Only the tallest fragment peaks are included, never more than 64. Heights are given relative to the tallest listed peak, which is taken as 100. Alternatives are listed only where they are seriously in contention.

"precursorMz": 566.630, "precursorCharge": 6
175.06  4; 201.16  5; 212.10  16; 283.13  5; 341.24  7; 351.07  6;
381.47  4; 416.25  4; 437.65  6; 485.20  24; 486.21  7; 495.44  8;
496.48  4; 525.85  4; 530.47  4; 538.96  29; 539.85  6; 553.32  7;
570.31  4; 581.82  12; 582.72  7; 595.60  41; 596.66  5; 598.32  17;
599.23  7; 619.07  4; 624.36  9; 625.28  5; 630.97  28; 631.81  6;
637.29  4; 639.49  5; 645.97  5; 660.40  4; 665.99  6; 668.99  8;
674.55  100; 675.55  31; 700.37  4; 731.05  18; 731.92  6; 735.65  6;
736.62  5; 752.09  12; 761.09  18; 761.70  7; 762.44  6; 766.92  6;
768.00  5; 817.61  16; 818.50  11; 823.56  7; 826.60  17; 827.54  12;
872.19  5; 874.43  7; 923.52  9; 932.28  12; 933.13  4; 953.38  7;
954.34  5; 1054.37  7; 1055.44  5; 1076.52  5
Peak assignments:
* 175.06 = y1
* 416.25 = y3
* 485.20 = b5
* 486.21 = b5 isotope
* 538.96 = y9++
* 553.32 = y4
* 595.60 = y10++
* 598.32 = b6
* 599.23 = b6 isotope
* 624.36 = y5
* 630.97 = y11++
* 674.55 = y12++
* 731.05 = y13++
* 752.09 = b15-H2O++
* 761.09 = b15++
* 817.61 = b16-H2O++
* 826.60 = b16++
* 874.43 = y7
* 923.52 = b18-H2O++
* 932.28 = b18++
* 1076.52 = y9
Best match: KVADALTNAVAHVDDMPN[Deamidated]ALSALSDLHAHKLR 0.35; KVADALTN[Deamidated]AVAHVDDMPNALSALSDLHAHKLR 0.30; KVADALTNAVAHVDDMPNALSALSDLHAHKLR picked at isotope +1 0.05; anything else 0.30
Neutral mass: 3393.736 Da

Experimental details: This one is from Homo sapiens. Enzyme used for proteolysis: trypsin. Spectra were acquired by HCD fragmentation; the instrument was Orbitrap Fusion Lumos. Fragment m/z values are accurate only to about 0.5.